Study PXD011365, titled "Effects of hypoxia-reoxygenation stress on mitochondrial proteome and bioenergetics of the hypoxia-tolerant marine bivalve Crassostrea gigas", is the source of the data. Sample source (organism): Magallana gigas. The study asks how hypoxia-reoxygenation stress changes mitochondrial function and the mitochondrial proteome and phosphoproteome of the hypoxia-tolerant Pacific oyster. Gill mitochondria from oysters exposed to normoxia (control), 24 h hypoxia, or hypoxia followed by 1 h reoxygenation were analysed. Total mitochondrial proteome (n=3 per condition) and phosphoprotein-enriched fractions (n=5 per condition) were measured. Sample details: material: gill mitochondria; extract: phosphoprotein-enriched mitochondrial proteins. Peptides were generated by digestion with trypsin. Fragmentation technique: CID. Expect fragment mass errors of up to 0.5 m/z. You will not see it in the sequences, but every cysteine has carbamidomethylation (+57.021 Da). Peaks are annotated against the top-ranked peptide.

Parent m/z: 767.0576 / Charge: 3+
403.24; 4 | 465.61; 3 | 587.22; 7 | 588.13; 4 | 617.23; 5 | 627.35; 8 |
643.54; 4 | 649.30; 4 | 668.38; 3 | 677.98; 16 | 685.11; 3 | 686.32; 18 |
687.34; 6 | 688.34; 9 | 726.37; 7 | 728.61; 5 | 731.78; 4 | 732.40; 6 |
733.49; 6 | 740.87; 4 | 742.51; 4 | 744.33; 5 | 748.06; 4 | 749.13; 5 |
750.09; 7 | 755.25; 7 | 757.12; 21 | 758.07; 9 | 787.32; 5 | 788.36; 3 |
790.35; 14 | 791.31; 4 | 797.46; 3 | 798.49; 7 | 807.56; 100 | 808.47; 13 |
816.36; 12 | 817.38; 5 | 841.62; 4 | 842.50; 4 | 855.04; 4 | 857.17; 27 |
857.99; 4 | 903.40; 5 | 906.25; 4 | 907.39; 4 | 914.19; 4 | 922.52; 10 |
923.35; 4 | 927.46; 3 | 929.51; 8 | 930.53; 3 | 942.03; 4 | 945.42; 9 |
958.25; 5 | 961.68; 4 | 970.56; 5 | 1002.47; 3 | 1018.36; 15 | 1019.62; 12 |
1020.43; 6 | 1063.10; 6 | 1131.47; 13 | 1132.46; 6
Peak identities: 617.23 y5, 688.34 y6 +A, 816.36 y7 +Q, 929.51 y8 +I, 649.30 y12^2, 677.98 y13^2 +G, 757.12 y15^2 +GT, 807.56 y16^2 +T, 857.17 y17^2 +V, 922.52 y18^2 +M, 587.22 b6, 686.32 b7 +V, 787.32 b8 +T, 945.42 b10 +GT, 1002.47 b11 +G, 927.46 b10-18, 588.13 b6 M+1, 687.34 b7 M+1, 788.36 b8 M+1, 817.38 y7 M+1, 930.53 y8 M+1
Ranked matches: {"GVDLAMVTGTGPN(deam)GVIQADDVLR": 0.90}
Modifications: deamidation on N13
Theoretical neutral mass: 2298.1526 Da
Precursor mass error: -0.7 ppm
Matched intensity: 53%
Bonds covered: 10 of 22
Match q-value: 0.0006
Precursor neutral mass: 2298.151 Da
Residues whose order the peaks leave open: G1-A5, G9-T10, P12-V15, D19-R23